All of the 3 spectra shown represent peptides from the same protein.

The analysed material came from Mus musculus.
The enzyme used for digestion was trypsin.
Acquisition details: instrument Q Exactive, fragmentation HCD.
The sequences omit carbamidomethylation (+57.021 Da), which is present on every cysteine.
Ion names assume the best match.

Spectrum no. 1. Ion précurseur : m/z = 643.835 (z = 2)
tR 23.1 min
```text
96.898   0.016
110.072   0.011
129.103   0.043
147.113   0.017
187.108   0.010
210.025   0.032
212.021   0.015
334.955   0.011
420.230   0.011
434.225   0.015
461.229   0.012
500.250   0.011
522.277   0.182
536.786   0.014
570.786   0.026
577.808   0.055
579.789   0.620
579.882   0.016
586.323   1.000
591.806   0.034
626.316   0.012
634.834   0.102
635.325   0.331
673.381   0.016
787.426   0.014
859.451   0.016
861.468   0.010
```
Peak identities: 147.113: y1, 420.230: y4, 673.381: y6, 787.426: y7, 536.786: y9²⁺, 586.323: y10²⁺, 500.250: b4, 434.225: b7²⁺, 570.786: b10²⁺, 129.103: y1-H2O, 577.808: y10-NH3²⁺, 461.229: b8-NH3²⁺, 187.108: a2, 634.834: parent-H2O²⁺, 635.325: parent-NH3²⁺
Assignment: DVRENPRAMAK
Conf.: 0.99
Not ruled out: n/a

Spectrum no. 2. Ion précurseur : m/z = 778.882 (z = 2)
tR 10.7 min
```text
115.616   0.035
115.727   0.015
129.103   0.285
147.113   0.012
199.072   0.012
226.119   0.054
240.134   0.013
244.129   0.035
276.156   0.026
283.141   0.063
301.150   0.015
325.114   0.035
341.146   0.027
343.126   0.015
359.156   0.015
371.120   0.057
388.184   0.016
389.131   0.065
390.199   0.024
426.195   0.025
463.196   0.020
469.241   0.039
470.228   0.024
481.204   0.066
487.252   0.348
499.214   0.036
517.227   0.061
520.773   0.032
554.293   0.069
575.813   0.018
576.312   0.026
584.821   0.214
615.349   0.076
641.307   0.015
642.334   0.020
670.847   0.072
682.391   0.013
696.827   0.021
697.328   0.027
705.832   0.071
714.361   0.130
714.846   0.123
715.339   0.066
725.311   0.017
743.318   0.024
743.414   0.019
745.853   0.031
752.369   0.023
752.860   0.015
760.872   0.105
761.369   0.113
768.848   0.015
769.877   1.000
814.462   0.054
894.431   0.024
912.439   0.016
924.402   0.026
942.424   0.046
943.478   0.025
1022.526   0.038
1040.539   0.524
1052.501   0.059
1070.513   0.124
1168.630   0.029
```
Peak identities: 147.113: y1, 276.156: y2, 390.199: y3, 487.252: y4, 615.349: y5, 943.478: y8, 1040.539: y9, 520.773: y9²⁺, 1168.630: y10, 584.821: y10²⁺, 642.334: y11²⁺, 670.847: y12²⁺, 714.361: y13²⁺, 389.131: b4, 517.227: b5, 743.318: b7, 942.424: b9, 1070.513: b10, 641.307: b12²⁺, 705.832: b13²⁺, 129.103: y1-H2O, 469.241: y4-H2O, 470.228: y4-NH3, 1022.526: y9-H2O, 575.813: y10-H2O²⁺, 576.312: y10-NH3²⁺, 199.072: b2-H2O, 371.120: b4-H2O, 499.214: b5-H2O, 725.311: b7-H2O, 924.402: b9-H2O, 463.196: b9-NH3²⁺, 1052.501: b10-H2O, 696.827: b13-H2O²⁺, 769.877: parent-H2O²⁺, 244.129: internal-DK, 301.150: internal-GDK, 341.146: internal-PNE, 388.184: internal-SGDK, 554.293: internal-PEAQK, 697.328: b13-H2O²⁺+i
Assignment: ESGDKPEAQKPNEK
Conf.: 0.99
Not ruled out: n/a

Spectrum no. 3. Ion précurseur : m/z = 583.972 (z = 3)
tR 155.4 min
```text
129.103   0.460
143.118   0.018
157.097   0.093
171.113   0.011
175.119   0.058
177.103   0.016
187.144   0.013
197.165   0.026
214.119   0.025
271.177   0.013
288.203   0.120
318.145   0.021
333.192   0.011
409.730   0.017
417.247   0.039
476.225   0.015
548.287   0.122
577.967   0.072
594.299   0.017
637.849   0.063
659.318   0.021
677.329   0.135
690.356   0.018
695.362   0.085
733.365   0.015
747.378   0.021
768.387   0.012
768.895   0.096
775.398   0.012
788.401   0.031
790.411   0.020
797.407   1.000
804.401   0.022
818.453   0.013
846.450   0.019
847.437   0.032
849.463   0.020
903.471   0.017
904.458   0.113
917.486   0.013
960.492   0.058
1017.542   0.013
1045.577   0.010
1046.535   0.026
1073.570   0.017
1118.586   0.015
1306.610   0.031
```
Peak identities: 175.119: y1, 288.203: y2, 417.247: y3, 548.287: y4, 677.329: y5, 790.411: y6, 847.437: y7, 904.458: y8, 1017.542: y9, 1118.586: y10, 637.849: y11²⁺, 695.362: y12²⁺, 768.895: y13²⁺, 797.407: y14²⁺, 157.097: b2, 214.119: b3, 733.365: b7, 846.450: b8, 903.471: b9, 960.492: b10, 1073.570: b11, 788.401: b15²⁺, 271.177: y2-NH3, 659.318: y5-H2O, 129.103: a2, 818.453: a8, 1045.577: a11, 577.967: parent-H2O³⁺, 143.118: internal-LG-CO, 171.113: internal-LG, 476.225: internal-GFDR
Assignment: GVGFDRTLGGLEMELR
Conf.: 0.99
Not ruled out: n/a

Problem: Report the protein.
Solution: Hypoxia up-regulated protein 1 (Hyou1, Q9JKR6).

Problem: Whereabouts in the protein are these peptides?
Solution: GVGFDRTLGGLEMELR (263-278), DVRENPRAMAK (298-308), ESGDKPEAQKPNEK (656-669).

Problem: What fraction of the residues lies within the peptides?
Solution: Coverage by residue: 41 of 999 (4%).